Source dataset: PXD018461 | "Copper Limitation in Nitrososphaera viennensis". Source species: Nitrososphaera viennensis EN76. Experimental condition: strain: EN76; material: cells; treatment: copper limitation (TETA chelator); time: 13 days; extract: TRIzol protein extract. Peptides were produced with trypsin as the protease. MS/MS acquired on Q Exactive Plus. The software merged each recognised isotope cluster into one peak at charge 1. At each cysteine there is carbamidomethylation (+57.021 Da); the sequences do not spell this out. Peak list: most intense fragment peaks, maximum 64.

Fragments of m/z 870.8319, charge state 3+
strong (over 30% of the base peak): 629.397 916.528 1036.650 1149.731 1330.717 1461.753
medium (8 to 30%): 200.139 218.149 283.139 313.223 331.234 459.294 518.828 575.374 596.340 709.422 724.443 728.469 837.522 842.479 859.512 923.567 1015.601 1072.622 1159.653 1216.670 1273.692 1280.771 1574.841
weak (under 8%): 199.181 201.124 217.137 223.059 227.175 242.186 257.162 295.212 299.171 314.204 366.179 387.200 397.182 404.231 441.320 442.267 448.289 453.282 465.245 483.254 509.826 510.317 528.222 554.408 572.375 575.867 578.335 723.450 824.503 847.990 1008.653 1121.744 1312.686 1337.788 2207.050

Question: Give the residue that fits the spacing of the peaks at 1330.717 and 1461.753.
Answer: Peak-to-peak difference 131.036; matches methionine (M), residue mass 131.040.

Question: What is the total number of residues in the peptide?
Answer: 27 amino acid residues.

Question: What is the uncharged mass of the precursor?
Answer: It is 2609.474 Da, since (m/z − 1.00728) × 3 gives that value.

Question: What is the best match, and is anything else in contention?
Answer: AKIKPGQTVLIMGGGSGVGMVGIQIAK [0.99]

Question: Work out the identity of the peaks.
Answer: internal LI-CO = 199.181; b2 = 200.139; y2-NH3 = 201.124; y2 = 218.149; internal LI = 227.175; internal KI = 242.186; internal PGQ = 283.139; b3-H2O = 295.212; internal GIQ = 299.171; b3 = 313.223; y3-NH3 = 314.204; y3 = 331.234; b4 = 441.320; y4-NH3 = 442.267; b9-H2O 2+ = 453.282; y4 = 459.294; internal PGQTV = 483.254; b10-H2O 2+ = 509.826; b10-NH3 2+ = 510.317; b10 2+ = 518.828; y5 = 572.375; b11 2+ = 575.374; internal PGQTVL = 596.340; y6 = 629.397; b7 = 723.450; y7 = 728.469; b8 = 824.503; y8-NH3 = 842.479; b18 2+ = 847.990; y8 = 859.512; y9 = 916.528; b9 = 923.567; a10 = 1008.653; y10 = 1015.601; b10 = 1036.650; y11 = 1072.622; a11 = 1121.744; b11 = 1149.731; y12 = 1159.653; y13 = 1216.670; y14 = 1273.692; b12 = 1280.771; y15-H2O = 1312.686; y15 = 1330.717; b13 = 1337.788; y16 = 1461.753; y17 = 1574.841